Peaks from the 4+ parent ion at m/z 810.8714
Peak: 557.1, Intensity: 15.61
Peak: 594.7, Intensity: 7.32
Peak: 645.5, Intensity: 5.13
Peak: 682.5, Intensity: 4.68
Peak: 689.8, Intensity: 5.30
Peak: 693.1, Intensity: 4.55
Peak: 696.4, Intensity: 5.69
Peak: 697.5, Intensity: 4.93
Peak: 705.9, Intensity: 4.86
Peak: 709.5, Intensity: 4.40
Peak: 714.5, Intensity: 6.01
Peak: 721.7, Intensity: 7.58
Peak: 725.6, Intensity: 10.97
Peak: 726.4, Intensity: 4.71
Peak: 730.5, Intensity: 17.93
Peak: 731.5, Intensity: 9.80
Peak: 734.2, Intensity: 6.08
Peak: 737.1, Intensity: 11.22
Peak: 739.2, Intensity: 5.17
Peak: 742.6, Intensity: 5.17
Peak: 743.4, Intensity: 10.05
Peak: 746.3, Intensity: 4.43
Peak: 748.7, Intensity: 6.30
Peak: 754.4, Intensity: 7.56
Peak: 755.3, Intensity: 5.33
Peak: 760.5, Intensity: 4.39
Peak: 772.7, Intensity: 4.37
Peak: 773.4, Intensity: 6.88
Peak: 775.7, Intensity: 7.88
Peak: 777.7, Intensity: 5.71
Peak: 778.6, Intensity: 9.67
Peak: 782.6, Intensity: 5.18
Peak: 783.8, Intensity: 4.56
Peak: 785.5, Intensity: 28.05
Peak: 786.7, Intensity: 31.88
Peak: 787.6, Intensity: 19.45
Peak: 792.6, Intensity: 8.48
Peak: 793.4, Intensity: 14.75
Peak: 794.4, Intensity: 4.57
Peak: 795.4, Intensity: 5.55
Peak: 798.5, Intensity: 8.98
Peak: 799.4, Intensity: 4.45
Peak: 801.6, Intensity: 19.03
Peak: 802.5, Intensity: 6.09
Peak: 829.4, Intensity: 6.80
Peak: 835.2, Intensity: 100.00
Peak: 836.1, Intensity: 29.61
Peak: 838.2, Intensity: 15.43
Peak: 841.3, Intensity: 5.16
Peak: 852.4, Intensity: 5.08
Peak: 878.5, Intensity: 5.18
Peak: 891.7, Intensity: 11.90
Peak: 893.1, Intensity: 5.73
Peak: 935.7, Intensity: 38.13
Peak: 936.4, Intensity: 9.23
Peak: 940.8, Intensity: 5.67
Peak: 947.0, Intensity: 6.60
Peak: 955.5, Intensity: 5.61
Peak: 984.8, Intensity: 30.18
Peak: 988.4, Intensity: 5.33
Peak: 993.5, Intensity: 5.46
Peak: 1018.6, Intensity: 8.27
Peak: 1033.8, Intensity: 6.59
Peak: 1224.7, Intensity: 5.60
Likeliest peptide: AAMFPETLDEGM[Oxidation]QIPSTQFDAAHPTNVQR and a sodium ion in place of a proton (+21.982 Da), position not fixed by the fragments (0.25); alternatively AAM[Oxidation]FPETLDEGMQIPSTQFDAAHPTNVQR + a sodium ion in place of a proton (+21.982 Da) (site open) (0.15)
Peak identities, assuming the first:
Peak: 557.1, Intensity: 15.61 [y15^3]
Peak: 594.7, Intensity: 7.32 [unassigned]
Peak: 645.5, Intensity: 5.13 [unassigned]
Peak: 682.5, Intensity: 4.68 [unassigned]
Peak: 689.8, Intensity: 5.30 [unassigned]
Peak: 693.1, Intensity: 4.55 [unassigned]
Peak: 696.4, Intensity: 5.69 [unassigned]
Peak: 697.5, Intensity: 4.93 [unassigned]
Peak: 705.9, Intensity: 4.86 [unassigned]
Peak: 709.5, Intensity: 4.40 [unassigned]
Peak: 714.5, Intensity: 6.01 [y6]
Peak: 721.7, Intensity: 7.58 [unassigned]
Peak: 725.6, Intensity: 10.97 [unassigned]
Peak: 726.4, Intensity: 4.71 [unassigned]
Peak: 730.5, Intensity: 17.93 [b13^2]
Peak: 731.5, Intensity: 9.80 [unassigned]
Peak: 734.2, Intensity: 6.08 [unassigned]
Peak: 737.1, Intensity: 11.22 [unassigned]
Peak: 739.2, Intensity: 5.17 [unassigned]
Peak: 742.6, Intensity: 5.17 [unassigned]
Peak: 743.4, Intensity: 10.05 [unassigned]
Peak: 746.3, Intensity: 4.43 [unassigned]
Peak: 748.7, Intensity: 6.30 [unassigned]
Peak: 754.4, Intensity: 7.56 [unassigned]
Peak: 755.3, Intensity: 5.33 [unassigned]
Peak: 760.5, Intensity: 4.39 [unassigned]
Peak: 772.7, Intensity: 4.37 [unassigned]
Peak: 773.4, Intensity: 6.88 [unassigned]
Peak: 775.7, Intensity: 7.88 [unassigned]
Peak: 777.7, Intensity: 5.71 [unassigned]
Peak: 778.6, Intensity: 9.67 [unassigned]
Peak: 782.6, Intensity: 5.18 [unassigned]
Peak: 783.8, Intensity: 4.56 [unassigned]
Peak: 785.5, Intensity: 28.05 [unassigned]
Peak: 786.7, Intensity: 31.88 [y14^2 or b14^2]
Peak: 787.6, Intensity: 19.45 [unassigned]
Peak: 792.6, Intensity: 8.48 [unassigned]
Peak: 793.4, Intensity: 14.75 [unassigned]
Peak: 794.4, Intensity: 4.57 [unassigned]
Peak: 795.4, Intensity: 5.55 [unassigned]
Peak: 798.5, Intensity: 8.98 [unassigned]
Peak: 799.4, Intensity: 4.45 [unassigned]
Peak: 801.6, Intensity: 19.03 [unassigned]
Peak: 802.5, Intensity: 6.09 [unassigned]
Peak: 829.4, Intensity: 6.80 [unassigned]
Peak: 835.2, Intensity: 100.00 [y15^2]
Peak: 836.1, Intensity: 29.61 [unassigned]
Peak: 838.2, Intensity: 15.43 [unassigned]
Peak: 841.3, Intensity: 5.16 [unassigned]
Peak: 852.4, Intensity: 5.08 [unassigned]
Peak: 878.5, Intensity: 5.18 [unassigned]
Peak: 891.7, Intensity: 11.90 [y16^2]
Peak: 893.1, Intensity: 5.73 [unassigned]
Peak: 935.7, Intensity: 38.13 [unassigned]
Peak: 936.4, Intensity: 9.23 [unassigned]
Peak: 940.8, Intensity: 5.67 [unassigned]
Peak: 947.0, Intensity: 6.60 [unassigned]
Peak: 955.5, Intensity: 5.61 [y17^2]
Peak: 984.8, Intensity: 30.18 [b18-H2O^2]
Peak: 988.4, Intensity: 5.33 [unassigned]
Peak: 993.5, Intensity: 5.46 [unassigned]
Peak: 1018.6, Intensity: 8.27 [unassigned]
Peak: 1033.8, Intensity: 6.59 [unassigned]
Peak: 1224.7, Intensity: 5.60 [unassigned]

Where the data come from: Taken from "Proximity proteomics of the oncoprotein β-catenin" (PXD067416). Taxon: Homo sapiens. Sample details: strain: HEK293T; material: cells, streptavidin pull-down of biotinylated proteins; genotype: BioID-CTNNB1 fusion, transient; treatment: biotin; dose: 50 µM biotin; time: 18 h biotin labelling; medium: DMEM with 10% fetal bovine serum. The enzyme used for digestion was trypsin. Instrument and fragmentation method: LTQ Orbitrap Velos, CID. Fragment m/z values are accurate only to about 0.5.